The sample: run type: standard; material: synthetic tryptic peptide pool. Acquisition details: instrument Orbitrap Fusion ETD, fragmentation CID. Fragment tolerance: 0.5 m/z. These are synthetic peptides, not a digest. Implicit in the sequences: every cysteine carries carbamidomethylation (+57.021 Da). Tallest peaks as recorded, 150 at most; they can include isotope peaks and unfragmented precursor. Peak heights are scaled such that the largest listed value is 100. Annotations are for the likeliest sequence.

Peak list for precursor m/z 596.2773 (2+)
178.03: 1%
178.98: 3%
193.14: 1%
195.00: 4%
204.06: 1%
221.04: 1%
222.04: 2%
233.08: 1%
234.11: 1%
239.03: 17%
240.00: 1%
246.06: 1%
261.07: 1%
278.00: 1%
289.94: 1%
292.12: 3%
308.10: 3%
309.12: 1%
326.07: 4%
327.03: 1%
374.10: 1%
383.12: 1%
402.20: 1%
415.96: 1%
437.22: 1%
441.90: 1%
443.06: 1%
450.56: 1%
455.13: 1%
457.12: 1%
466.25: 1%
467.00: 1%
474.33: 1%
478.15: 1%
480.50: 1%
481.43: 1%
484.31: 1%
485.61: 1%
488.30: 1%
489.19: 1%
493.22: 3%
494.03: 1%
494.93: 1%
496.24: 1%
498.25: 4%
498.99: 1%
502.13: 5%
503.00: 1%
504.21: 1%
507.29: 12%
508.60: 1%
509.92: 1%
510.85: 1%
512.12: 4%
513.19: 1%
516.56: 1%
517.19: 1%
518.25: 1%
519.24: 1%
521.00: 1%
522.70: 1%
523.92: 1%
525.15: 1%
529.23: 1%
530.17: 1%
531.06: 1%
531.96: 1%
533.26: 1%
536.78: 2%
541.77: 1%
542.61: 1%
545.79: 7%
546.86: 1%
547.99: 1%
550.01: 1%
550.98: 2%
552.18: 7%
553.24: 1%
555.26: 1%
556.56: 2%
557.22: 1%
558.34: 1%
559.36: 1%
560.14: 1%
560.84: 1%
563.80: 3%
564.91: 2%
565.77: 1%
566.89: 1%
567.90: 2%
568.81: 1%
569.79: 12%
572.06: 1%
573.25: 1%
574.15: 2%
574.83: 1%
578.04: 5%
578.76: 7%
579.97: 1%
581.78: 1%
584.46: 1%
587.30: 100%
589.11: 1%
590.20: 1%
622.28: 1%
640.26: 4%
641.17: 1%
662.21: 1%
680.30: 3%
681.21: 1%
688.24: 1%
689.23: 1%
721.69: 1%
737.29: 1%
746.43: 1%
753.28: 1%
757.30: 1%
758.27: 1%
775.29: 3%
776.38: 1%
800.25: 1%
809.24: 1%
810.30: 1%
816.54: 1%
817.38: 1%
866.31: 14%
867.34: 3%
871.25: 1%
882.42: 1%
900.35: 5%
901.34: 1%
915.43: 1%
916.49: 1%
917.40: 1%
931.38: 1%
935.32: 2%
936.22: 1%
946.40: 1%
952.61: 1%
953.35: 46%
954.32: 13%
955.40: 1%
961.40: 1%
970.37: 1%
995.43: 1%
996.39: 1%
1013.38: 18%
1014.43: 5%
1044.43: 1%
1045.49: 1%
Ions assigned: 178.98 = y1, 222.04 = b2-NH3, 239.03 = b2, 292.12 = y2, 308.10 = b3-H2O, 326.07 = b3, 507.29 = b9^2+, 512.12 = b5, 513.19 = b5 13C, 545.79 = y9^2+, 552.18 = y4, 553.24 = y4 13C, 587.30 = prec-H2O^2+, 640.26 = b6, 641.17 = b6 13C, 680.30 = y5, 681.21 = y5 13C, 866.31 = y7, 867.34 = y7 13C, 900.35 = b8, 901.34 = b8 13C, 935.32 = y8-H2O, 936.22 = y8-H2O 13C, 953.35 = y8, 954.32 = y8 13C, 1013.38 = b9, 1014.43 = b9 13C
Candidate: THSGEKPYIC
ID confidence: firm
PTMs: only the fixed ones | Precursor mass error: +0.9 ppm | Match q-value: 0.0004 | Precursor neutral mass: 1190.540 Da